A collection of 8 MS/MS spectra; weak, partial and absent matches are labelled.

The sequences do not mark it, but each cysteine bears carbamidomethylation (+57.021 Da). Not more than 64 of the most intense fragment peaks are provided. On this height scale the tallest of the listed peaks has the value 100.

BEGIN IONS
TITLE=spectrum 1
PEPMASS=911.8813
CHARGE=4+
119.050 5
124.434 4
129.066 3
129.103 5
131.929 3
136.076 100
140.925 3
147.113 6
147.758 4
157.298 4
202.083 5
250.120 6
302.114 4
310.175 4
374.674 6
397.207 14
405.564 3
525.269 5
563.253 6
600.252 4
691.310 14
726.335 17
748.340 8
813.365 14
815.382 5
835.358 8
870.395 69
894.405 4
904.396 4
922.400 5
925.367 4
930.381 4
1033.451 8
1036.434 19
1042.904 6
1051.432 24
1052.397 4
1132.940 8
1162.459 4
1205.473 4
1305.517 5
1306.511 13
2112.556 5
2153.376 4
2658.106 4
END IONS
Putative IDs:
- RGEYGQGSSNYGSEDRDNEYGSSNYGSSNQSYK picked at isotope +2	98%
Share of listed intensity explained: 80%
Cleavages seen: 17 of 32
Peak assignments: [(147.113, "y_1+"), (310.175, "y_2+"), (397.207, "y_3+"), (525.269, "y_4+"), (726.335, "y_6+"), (813.365, "y_7+"), (870.395, "y_8+"), (1033.451, "y_9+"), (563.253, "b_5+"), (691.310, "b_6+"), (748.340, "b_7+"), (374.674, "b_7++"), (835.358, "b_8+"), (922.400, "b_9+"), (1036.434, "b_10+"), (600.252, "b_11++"), (1051.432, "b_19++"), (1132.940, "b_20++"), (1305.517, "b_24++"), (129.103, "y_1-H2O+"), (904.396, "b_9-H2O+"), (1042.904, "b_19-NH3++"), (894.405, "a_9+"), (202.083, "int SN"), (136.076, "imm. Y")]

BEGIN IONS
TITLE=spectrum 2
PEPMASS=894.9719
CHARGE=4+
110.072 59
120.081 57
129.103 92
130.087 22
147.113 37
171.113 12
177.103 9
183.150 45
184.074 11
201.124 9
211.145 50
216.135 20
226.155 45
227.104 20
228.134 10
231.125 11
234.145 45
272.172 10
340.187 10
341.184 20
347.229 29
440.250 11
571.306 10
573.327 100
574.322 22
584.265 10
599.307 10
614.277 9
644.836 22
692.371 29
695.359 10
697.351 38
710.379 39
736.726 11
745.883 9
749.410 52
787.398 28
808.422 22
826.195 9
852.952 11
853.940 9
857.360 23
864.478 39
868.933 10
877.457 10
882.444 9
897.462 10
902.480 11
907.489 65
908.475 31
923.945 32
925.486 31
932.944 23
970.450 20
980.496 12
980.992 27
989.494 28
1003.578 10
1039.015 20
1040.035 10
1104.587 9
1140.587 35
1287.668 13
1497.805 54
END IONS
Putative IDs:
- GTDPKDENITVVGGHSGVTIVPLFSQSKHPELSK picked at isotope +3	90%
Share of listed intensity explained: 76%
Cleavages seen: 14 of 33
Peak assignments: [(147.113, "y_1+"), (234.145, "y_2+"), (347.229, "y_3+"), (573.327, "y_5+"), (710.379, "y_6+"), (1140.587, "y_10+"), (1287.668, "y_11+"), (1497.805, "y_13+"), (749.410, "y_13++"), (614.277, "b_6+"), (857.360, "b_8+"), (970.450, "b_9+"), (882.444, "b_18++"), (932.944, "b_19++"), (989.494, "b_20++"), (1039.015, "b_21++"), (129.103, "y_1-H2O+"), (130.087, "y_1-NH3+"), (216.135, "y_2-H2O+"), (692.371, "y_6-H2O+"), (907.489, "y_8-H2O+"), (908.475, "y_8-NH3+"), (923.945, "b_19-H2O++"), (980.496, "b_20-H2O++"), (980.992, "b_20-NH3++"), (183.150, "int PL-CO"), (201.124, "int TV"), (211.145, "int PL"), (226.155, "int PK"), (227.104, "int PE"), (228.134, "int NI"), (340.187, "int PEL"), (341.184, "int DPK"), (584.265, "int PKDEN"), (697.351, "int PKDENI"), (110.072, "imm. H"), (120.081, "imm. F")]

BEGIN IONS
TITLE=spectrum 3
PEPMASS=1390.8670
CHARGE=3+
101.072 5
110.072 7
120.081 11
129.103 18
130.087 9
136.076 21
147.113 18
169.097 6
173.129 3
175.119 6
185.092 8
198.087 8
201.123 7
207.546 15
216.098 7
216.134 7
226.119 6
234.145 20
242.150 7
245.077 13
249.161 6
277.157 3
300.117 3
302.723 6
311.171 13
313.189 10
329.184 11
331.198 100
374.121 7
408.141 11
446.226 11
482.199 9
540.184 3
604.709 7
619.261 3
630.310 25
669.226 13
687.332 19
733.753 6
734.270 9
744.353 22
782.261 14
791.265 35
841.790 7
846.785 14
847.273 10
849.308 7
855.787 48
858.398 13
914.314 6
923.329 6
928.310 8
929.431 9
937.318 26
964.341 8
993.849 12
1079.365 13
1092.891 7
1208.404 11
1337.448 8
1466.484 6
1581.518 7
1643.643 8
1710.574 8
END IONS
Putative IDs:
- ATGHDHDDDDEEEDEYLQSLLGGGDS(ph)DDEANGGPSDPSK picked at isotope +2	85%
- ATGHDHDDDDEEEDEYLQS(ph)LLGGGDSDDEANGGPSDPSK picked at isotope +2	10%
Share of listed intensity explained: 89%
Cleavages seen: 21 of 38
Peak assignments under the best match: [(147.113, "y_1+"), (234.145, "y_2+"), (331.198, "y_3+"), (446.226, "y_4+"), (630.310, "y_6+"), (687.332, "y_7+"), (744.353, "y_8+"), (858.398, "y_9+"), (929.431, "y_10+"), (482.199, "b_5+"), (619.261, "b_6+"), (849.308, "b_8+"), (964.341, "b_9+"), (1079.365, "b_10+"), (540.184, "b_10++"), (1208.404, "b_11+"), (604.709, "b_11++"), (1337.448, "b_12+"), (669.226, "b_12++"), (1466.484, "b_13+"), (733.753, "b_13++"), (1581.518, "b_14+"), (791.265, "b_14++"), (1710.574, "b_15+"), (855.787, "b_15++"), (937.318, "b_16++"), (993.849, "b_17++"), (129.103, "y_1-H2O+"), (130.087, "y_1-NH3+"), (216.134, "y_2-H2O+"), (313.189, "y_3-H2O+"), (1643.643, "y_18-H3PO4+"), (782.261, "b_14-H2O++"), (846.785, "b_15-H2O++"), (928.310, "b_16-H2O++"), (1092.891, "b_19-NH3++"), (173.129, "int SL-CO"), (185.092, "int PS"), (198.087, "int QS-H2O"), (201.123, "int SL"), (216.098, "int QS"), (242.150, "int LQ"), (245.077, "int DE"), (249.161, "int YL-CO"), (277.157, "int YL"), (300.117, "int PSD"), (311.171, "int LQS-H2O"), (329.184, "int LQS"), (374.121, "int DEE"), (408.141, "int DEY"), (101.072, "imm. Q"), (110.072, "imm. H"), (136.076, "imm. Y")]

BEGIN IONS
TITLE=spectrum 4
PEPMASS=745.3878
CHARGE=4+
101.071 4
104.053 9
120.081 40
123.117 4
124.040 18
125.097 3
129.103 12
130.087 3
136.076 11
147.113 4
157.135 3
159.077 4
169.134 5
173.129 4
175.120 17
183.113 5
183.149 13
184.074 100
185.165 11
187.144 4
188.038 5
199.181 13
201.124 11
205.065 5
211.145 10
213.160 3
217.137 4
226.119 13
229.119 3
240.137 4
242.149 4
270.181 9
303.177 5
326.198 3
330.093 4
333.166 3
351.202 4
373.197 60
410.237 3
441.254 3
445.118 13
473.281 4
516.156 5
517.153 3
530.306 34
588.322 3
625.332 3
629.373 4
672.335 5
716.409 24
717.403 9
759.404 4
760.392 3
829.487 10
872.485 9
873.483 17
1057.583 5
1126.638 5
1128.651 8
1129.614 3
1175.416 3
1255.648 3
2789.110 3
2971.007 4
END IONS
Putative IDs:
- GM(ox)PLASEMLDTISPQFLADLLSVGAVGAR picked at isotope +3	85%
Share of listed intensity explained: 29%
Cleavages seen: 10 of 28
Peak assignments: [(175.120, "y_1+"), (303.177, "y_3+"), (473.281, "y_5+"), (530.306, "y_6+"), (629.373, "y_7+"), (716.409, "y_8+"), (829.487, "y_9+"), (1057.583, "y_11+"), (1128.651, "y_12+"), (205.065, "b_2+"), (351.202, "b_4-CH4SO+"), (672.335, "int PQFLAD"), (101.071, "imm. Q"), (104.053, "imm. M"), (120.081, "imm. F")]

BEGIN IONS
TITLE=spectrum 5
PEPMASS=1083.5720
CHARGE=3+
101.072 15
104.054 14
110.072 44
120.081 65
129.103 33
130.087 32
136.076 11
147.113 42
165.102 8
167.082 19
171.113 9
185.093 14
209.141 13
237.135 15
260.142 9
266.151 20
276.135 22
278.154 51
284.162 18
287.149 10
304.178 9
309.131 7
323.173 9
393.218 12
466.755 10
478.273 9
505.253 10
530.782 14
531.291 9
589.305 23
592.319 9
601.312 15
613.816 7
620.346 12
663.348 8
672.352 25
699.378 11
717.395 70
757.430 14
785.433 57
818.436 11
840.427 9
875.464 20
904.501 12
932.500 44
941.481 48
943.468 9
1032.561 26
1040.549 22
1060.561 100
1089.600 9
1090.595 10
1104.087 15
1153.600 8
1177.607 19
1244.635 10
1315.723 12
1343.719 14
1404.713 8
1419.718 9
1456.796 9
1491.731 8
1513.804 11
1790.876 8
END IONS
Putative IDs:
- FRAPEALFQPSVLGLESGGIHVTTFNSIMK picked at isotope +2	99%
Share of listed intensity explained: 81%
Cleavages seen: 19 of 29
Peak assignments: [(147.113, "y_1+"), (278.154, "y_2+"), (478.273, "y_4+"), (592.319, "y_5+"), (840.427, "y_7+"), (941.481, "y_8+"), (1040.549, "y_9+"), (1177.607, "y_10+"), (589.305, "y_10++"), (1404.713, "y_13+"), (304.178, "b_2+"), (601.312, "b_5+"), (672.352, "b_6+"), (785.433, "b_7+"), (393.218, "b_7++"), (932.500, "b_8+"), (466.755, "b_8++"), (1060.561, "b_9+"), (530.782, "b_9++"), (1244.635, "b_11+"), (1343.719, "b_12+"), (1456.796, "b_13+"), (1513.804, "b_14+"), (1104.087, "b_21++"), (1153.600, "b_22++"), (129.103, "y_1-H2O+"), (130.087, "y_1-NH3+"), (260.142, "y_2-H2O+"), (287.149, "b_2-NH3+"), (613.816, "b_11-H2O++"), (663.348, "b_12-H2O++"), (1419.718, "b_27-H2O++"), (904.501, "a_8+"), (1032.561, "a_9+"), (1315.723, "a_12+"), (167.082, "int PS-H2O"), (171.113, "int LG"), (185.093, "int PS"), (209.141, "int HV-CO"), (237.135, "int HV"), (266.151, "int PSV-H2O"), (276.135, "int FQ"), (284.162, "int PSV"), (101.072, "imm. Q"), (104.054, "imm. M"), (110.072, "imm. H"), (120.081, "imm. F")]

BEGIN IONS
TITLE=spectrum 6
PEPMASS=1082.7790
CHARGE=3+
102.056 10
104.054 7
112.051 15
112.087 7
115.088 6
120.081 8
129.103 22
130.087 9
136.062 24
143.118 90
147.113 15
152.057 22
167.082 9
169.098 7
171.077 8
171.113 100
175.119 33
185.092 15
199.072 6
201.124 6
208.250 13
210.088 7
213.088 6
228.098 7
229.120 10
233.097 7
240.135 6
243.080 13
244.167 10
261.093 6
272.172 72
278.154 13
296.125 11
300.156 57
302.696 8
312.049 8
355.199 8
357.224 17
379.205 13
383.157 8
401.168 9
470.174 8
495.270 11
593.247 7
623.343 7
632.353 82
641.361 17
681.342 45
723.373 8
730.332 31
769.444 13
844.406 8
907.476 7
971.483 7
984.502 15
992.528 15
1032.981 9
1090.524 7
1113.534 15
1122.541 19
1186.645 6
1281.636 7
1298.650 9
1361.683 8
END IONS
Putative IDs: no reliable match

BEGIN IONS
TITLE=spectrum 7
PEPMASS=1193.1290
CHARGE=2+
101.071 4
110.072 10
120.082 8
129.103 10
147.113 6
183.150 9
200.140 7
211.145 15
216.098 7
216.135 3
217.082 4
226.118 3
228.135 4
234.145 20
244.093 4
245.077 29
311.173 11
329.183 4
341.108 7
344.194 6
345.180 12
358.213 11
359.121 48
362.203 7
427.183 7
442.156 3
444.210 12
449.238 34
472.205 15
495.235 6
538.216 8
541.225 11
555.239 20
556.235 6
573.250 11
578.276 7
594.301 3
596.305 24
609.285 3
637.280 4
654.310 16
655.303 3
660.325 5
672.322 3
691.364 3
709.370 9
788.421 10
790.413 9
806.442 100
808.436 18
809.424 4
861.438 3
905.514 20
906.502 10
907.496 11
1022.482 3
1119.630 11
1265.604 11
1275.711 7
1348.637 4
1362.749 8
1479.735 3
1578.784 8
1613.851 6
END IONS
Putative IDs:
- DENITVVGGHSGVTIVPLFSQSK picked at isotope +1	99%
Share of listed intensity explained: 84%
Cleavages seen: 16 of 22
Peak assignments: [(147.113, "y_1+"), (234.145, "y_2+"), (362.203, "y_3+"), (449.238, "y_4+"), (596.305, "y_5+"), (806.442, "y_7+"), (905.514, "y_8+"), (1119.630, "y_10+"), (1275.711, "y_12+"), (1362.749, "y_13+"), (1613.851, "y_16+"), (906.502, "y_18++"), (245.077, "b_2+"), (359.121, "b_3+"), (472.205, "b_4+"), (573.250, "b_5+"), (672.322, "b_6+"), (1022.482, "b_10+"), (1265.604, "b_13+"), (1479.735, "b_15+"), (1578.784, "b_16+"), (129.103, "y_1-H2O+"), (216.135, "y_2-H2O+"), (344.194, "y_3-H2O+"), (345.180, "y_3-NH3+"), (691.364, "y_6-H2O+"), (788.421, "y_7-H2O+"), (341.108, "b_3-H2O+"), (555.239, "b_5-H2O+"), (556.235, "b_5-NH3+"), (654.310, "b_6-H2O+"), (655.303, "b_6-NH3+"), (1348.637, "b_14-H2O+"), (217.082, "a_2+"), (444.210, "a_4+"), (183.150, "int PL-CO"), (200.140, "int NI-CO"), (211.145, "int PL"), (216.098, "int SQ"), (228.135, "int NI"), (244.093, "int EN"), (311.173, "int NIT-H2O"), (329.183, "int NIT"), (358.213, "int PLF"), (101.071, "imm. Q"), (110.072, "imm. H"), (120.082, "imm. F")]

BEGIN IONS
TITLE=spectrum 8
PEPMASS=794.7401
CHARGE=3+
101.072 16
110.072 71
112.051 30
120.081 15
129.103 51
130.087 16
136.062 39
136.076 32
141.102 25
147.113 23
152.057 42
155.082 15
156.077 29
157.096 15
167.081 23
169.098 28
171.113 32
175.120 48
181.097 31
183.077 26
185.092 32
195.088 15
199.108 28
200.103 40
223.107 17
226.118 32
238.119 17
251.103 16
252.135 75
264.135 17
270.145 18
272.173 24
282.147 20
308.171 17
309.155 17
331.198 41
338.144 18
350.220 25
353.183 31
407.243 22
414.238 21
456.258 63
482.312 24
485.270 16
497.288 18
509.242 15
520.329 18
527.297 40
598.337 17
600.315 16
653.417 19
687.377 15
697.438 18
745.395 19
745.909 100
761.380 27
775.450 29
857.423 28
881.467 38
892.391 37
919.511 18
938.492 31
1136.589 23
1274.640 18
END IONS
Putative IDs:
- VLHGITATVTPTTTTTTTAT(ph)PSK picked at isotope +2	65%
Peak assignments: [(147.113, "y_1+"), (331.198, "y_3+"), (350.220, "b_3+"), (407.243, "b_4+"), (520.329, "b_5+"), (497.288, "b_10++"), (129.103, "y_1-H2O+"), (130.087, "y_1-NH3+"), (157.096, "y_3-H2O++"), (414.238, "y_4-H3PO4+"), (485.270, "y_5-H3PO4+"), (687.377, "y_7-H3PO4+"), (745.395, "y_15-H3PO4++"), (938.492, "y_19-H3PO4++"), (775.450, "b_8-H2O+"), (308.171, "int LHG"), (110.072, "imm. H")]

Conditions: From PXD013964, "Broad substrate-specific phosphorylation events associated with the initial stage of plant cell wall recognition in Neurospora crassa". The biological source of the sample is Neurospora crassa. The study asks how Neurospora crassa changes protein phosphorylation in the first minutes after sensing plant cell wall-related sugars. Sucrose-grown wild-type mycelium was starved briefly, then shifted for 2 min to D-galacturonic acid plus L-rhamnose, D-glucose, D-xylose, cellobiose or glucomannodextrins, or kept for 1 h without carbon, with 4 biological replicates. Global proteome and IMAC-enriched phosphoproteome were measured label-free. The peptides result from digestion with trypsin. The data come from Q Exactive.